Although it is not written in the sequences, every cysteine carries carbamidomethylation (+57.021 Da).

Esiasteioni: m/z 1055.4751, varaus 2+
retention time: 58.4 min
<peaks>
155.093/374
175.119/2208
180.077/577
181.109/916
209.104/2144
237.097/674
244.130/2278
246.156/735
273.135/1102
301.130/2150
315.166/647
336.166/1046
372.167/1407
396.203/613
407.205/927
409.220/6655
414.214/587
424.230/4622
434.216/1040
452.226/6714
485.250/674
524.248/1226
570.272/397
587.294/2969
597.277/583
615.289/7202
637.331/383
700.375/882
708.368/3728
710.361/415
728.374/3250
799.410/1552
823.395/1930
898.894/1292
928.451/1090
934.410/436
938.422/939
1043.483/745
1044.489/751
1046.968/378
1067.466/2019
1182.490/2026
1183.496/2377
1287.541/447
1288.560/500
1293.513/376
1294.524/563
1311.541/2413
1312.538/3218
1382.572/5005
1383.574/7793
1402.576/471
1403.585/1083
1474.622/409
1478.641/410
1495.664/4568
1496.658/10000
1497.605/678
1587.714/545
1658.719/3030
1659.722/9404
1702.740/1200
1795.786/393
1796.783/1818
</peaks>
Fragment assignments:
ion	m/z
y1+	175.119
internal AH-CO	181.109
internal AH	209.104
b3+	244.130
y2+	246.156
internal HY-CO	273.135
internal HY	301.130
b4+	315.166
internal AHY	372.167
y3+	409.220
internal HYL	414.214
a5+	424.230
b5-H2O+	434.216
b5+	452.226
internal AHYL	485.250
y4+	524.248
a6+	587.294
b6-H2O+	597.277
b6+	615.289
y5+	637.331
a7+	700.375
y6+	708.368
b7-H2O+	710.361
b7+	728.374
b8+	799.410
y7+	823.395
b9+	928.451
y8+	938.422
b10+	1043.483
b10+ isotope	1044.489
prec-NH3++	1046.968
y9+	1067.466
y10+	1182.490
y10+ isotope	1183.496
b12+	1287.541
y11-H2O+	1293.513
y11-H2O+ isotope	1294.524
y11+	1311.541
y11+ isotope	1312.538
y12+	1382.572
y12+ isotope	1383.574
b13+	1402.576
y13-NH3+	1478.641
y13+	1495.664
y14+	1658.719
y15+	1795.786
Peptide call: SGVAHYLAEDEDDAIDYAR, probability 99%
Modifications: none | Elemental formula: C90H132N24O35 | Matched intensity: 75% | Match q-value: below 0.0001

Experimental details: The specimen is from Microbacterium sp. The sample: strain: HG3. The sample was digested using trypsin. The experiment used Q Exactive HF as its mass spectrometer.